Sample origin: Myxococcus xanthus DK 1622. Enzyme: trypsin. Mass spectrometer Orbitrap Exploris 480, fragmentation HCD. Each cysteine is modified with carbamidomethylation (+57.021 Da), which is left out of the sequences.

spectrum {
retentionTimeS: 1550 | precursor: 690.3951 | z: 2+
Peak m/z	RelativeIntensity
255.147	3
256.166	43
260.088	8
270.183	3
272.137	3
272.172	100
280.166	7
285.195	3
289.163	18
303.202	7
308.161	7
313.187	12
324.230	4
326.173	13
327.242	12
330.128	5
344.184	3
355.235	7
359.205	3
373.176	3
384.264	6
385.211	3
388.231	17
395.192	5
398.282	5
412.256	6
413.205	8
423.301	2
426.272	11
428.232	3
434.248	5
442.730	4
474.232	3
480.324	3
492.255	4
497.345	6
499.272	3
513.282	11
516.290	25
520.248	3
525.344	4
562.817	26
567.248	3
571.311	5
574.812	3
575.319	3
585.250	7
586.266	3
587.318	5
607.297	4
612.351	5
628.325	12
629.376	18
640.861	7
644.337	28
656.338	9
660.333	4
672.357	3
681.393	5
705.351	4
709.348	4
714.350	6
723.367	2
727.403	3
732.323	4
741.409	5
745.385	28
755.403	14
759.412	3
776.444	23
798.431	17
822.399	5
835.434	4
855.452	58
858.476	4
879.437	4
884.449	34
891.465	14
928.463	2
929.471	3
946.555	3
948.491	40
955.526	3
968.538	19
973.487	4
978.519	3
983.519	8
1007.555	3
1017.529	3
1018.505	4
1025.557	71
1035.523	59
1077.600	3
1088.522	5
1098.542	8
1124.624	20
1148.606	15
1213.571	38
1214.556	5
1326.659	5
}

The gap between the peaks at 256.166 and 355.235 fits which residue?
Delta = 99.069; match: valine (V) (residue mass 99.068).

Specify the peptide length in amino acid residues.
15 residues.

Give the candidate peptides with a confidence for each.
#1 VGVVGLGGLGHMGVK (prob. 0.99)

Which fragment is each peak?
y11	1025.557
y9	855.452
b3	256.166
y12++	562.817
y12	1124.624
y10	968.538
y8	798.431
int. GVVG	313.187
y6	628.325
a4	327.242
y11++	513.282
b4	355.235
y3	303.202
y14++	640.861
a5	384.264
a6	497.345
b5	412.256
y4	434.248
y7	741.409
y13++	612.351
precursor-H2O++	681.393
b6	525.344
y9++	428.232
b11	946.555
int. VGL	270.183
y3-H2O	285.195
Another precursor seems to contribute: GALREEVEVDDLTGSIDPR (3+, m/z 691.02): y2 272.172, y5 587.318, y6 644.337, b6 656.338, y7 745.385, b7 755.403, b8 884.449, b9 983.519, y10 1088.522, b10 1098.542, b11 1213.571, b12 1326.659